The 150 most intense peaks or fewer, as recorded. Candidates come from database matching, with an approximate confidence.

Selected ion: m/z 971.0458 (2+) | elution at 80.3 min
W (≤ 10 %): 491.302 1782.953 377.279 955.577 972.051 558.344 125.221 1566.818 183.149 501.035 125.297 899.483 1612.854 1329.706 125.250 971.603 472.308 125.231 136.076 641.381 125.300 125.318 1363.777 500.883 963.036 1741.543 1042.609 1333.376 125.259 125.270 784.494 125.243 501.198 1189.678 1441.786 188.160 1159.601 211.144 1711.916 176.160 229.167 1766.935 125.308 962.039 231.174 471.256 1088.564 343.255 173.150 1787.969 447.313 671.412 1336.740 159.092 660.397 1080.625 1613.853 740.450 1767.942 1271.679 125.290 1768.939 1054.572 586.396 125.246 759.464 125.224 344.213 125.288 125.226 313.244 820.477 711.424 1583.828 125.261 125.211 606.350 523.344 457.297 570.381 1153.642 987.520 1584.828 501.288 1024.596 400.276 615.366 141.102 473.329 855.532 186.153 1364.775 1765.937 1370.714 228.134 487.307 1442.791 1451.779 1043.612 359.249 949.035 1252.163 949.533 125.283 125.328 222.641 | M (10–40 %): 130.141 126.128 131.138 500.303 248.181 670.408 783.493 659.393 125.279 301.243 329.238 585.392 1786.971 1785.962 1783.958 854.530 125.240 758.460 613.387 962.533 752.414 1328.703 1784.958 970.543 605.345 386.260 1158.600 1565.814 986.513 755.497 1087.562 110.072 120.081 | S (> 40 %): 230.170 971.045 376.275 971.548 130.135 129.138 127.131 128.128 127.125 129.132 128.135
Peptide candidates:
- (+229.16)-VGNLGLATSFFNDK(+229.16) - 0.99
PTMs: a TMT 6/10/11-plex tag on the N-terminus and a TMT 6/10/11-plex tag on K14
Theoretical neutral mass: 1940.0773 Da
Precursor mass error: -0.1 ppm
Explained intensity: 70%
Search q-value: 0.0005
Peak identities: 120.081 is Imm-F, 126.128 is reporter ion, 127.125 is reporter ion, 127.131 is reporter ion, 128.128 is reporter ion, 128.135 is reporter ion, 129.132 is reporter ion, 129.138 is reporter ion, 130.135 is reporter ion, 130.141 is reporter ion, 131.138 is reporter ion, 228.134 is internal NL, 230.170 is whole tag, 231.174 is whole tag isotope, 301.243 is a1, 329.238 is b1, 359.249 is y1-NH3, 376.275 is y1, 377.279 is y1 isotope, 386.260 is b2, 472.308 is a3, 491.302 is y2, 500.303 is b3, 585.392 is a4, 586.396 is a4 isotope, 605.345 is y3, 606.350 is y3 isotope, 613.387 is b4, 670.408 is b5, 671.412 is b5 isotope, 752.414 is y4, 755.497 is a6, 783.493 is b6, 784.494 is b6 isotope, 854.530 is b7, 855.532 is b7 isotope, 899.483 is y5, 955.577 is b8, 962.039 is prec-H2O^2, 962.533 is prec-NH3^2, 963.036 is prec-NH3^2 isotope, 971.045 is prec^2, 971.548 is prec^2 isotope, 972.051 is prec^2 2nd isotope, 986.513 is y6, 987.520 is y6 isotope, 1024.596 is b9-H2O, 1042.609 is b9, 1043.612 is b9 isotope, 1087.562 is y7, 1088.564 is y7 isotope, 1158.600 is y8, 1159.601 is y8 isotope, 1189.678 is b10, 1271.679 is y9, 1328.703 is y10, 1329.706 is y10 isotope, 1336.740 is b11, 1441.786 is y11, 1442.791 is y11 isotope, 1565.814 is b13, 1566.818 is b13 isotope, 1612.854 is y13, 1613.853 is y13 isotope

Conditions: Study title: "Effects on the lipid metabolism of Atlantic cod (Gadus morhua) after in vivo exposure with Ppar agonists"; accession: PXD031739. The sample originates from Gadus morhua. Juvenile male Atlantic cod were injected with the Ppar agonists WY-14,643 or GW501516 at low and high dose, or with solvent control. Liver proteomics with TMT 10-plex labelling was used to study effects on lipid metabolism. Protease for the digest: trypsin. Fragmentation by HCD; spectra measured on Q Exactive.